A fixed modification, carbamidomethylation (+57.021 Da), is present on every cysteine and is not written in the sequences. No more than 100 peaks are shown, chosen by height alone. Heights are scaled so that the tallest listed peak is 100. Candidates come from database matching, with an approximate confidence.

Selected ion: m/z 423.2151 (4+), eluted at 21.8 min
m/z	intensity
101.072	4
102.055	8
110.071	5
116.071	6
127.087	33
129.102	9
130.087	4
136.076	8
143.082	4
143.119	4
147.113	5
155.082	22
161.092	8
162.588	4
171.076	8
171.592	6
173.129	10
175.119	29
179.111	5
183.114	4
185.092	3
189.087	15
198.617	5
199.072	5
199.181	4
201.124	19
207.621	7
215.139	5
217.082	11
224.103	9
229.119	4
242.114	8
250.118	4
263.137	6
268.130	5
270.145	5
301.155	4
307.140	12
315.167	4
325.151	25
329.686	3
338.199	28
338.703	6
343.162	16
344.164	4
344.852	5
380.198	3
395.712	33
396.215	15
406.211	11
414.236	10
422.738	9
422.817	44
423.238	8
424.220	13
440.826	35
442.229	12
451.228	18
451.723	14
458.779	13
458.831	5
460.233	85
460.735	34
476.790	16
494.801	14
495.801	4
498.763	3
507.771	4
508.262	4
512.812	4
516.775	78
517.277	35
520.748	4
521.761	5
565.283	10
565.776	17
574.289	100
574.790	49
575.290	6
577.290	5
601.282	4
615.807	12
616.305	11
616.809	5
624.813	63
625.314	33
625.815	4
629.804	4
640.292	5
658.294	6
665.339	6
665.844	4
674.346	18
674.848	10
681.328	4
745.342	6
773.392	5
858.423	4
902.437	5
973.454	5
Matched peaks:
- 102.06: imm E
- 127.09: a2
- 155.08: b2
- 161.09: ST-28 internal
- 171.08: ST-18 internal
- 173.13: TV-28 internal
- 175.12: y1
- 183.11: TV-18 internal
- 185.09: PS internal
- 189.09: ST internal
- 199.07: TD-18 internal
- 201.12: TV internal
- 217.08: TD internal
- 224.10: b3-18
- 229.12: DL internal
- 242.11: b3
- 315.17: a4
- 325.15: b4-18
- 329.69: y5-17^2
- 338.20: y5^2
- 338.70: y5^2 13C
- 343.16: b4
- 344.16: b4 13C
- 344.85: y8^3
- 395.71: y6^2
- 396.22: y6^2 13C
- 414.24: a5
- 442.23: b5
- 451.23: y7-18^2
- 451.72: y7-17^2
- 460.23: y7^2
- 460.74: y7^2 13C
- 507.77: y8-18^2
- 508.26: y8-17^2
- 516.78: y8^2
- 517.28: y8^2 13C
- 565.28: y9-18^2
- 565.78: y9-17^2
- 574.29: y9^2
- 574.79: y9^2 13C
- 575.29: y9^2 13C2
- 601.28: PSTVTD internal
- 615.81: y10-18^2
- 616.31: y10-18^2 13C
- 616.81: y10-18^2 13C2
- 624.81: y10^2
- 625.31: y10^2 13C
- 625.82: y10^2 13C2
- 640.29: b7-18
- 665.34: y11-18^2
- 665.84: y11-18^2 13C
- 674.35: y11^2
- 674.85: y11^2 13C
- 773.39: y6-17
- 902.44: y7-17
Matches:
  GPSTVTDLEDTKRDR, 98%
Monoisotopic mass: 1688.8329 Da | Precursor error: -1.0 ppm | Explained intensity: 74% | Bonds covered: 10 of 14 | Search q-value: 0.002 | Protein: AP-2 complex subunit alpha-2 (AP2A2, O94973) | Protein positions: 620-634 | Protein's organism: Homo sapiens | Observed mass: 1688.831 Da

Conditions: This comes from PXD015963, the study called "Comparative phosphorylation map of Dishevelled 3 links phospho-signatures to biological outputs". Sampled organism(s): Homo sapiens. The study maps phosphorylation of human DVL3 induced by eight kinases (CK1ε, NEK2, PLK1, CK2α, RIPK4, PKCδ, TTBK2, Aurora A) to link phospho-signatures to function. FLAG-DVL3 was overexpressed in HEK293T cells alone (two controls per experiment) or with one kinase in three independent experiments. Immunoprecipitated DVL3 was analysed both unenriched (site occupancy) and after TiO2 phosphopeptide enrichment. The sample: strain: HEK293T; material: cells, anti-FLAG immunoprecipitate (DVL3 gel band); genotype: FLAG-DVL3 overexpression; treatment: TTBK2 co-expression; extract: TiO2 phosphopeptide enrichment. Peptides were produced with trypsin as the protease. Acquisition details: instrument LTQ Orbitrap Elite, fragmentation HCD.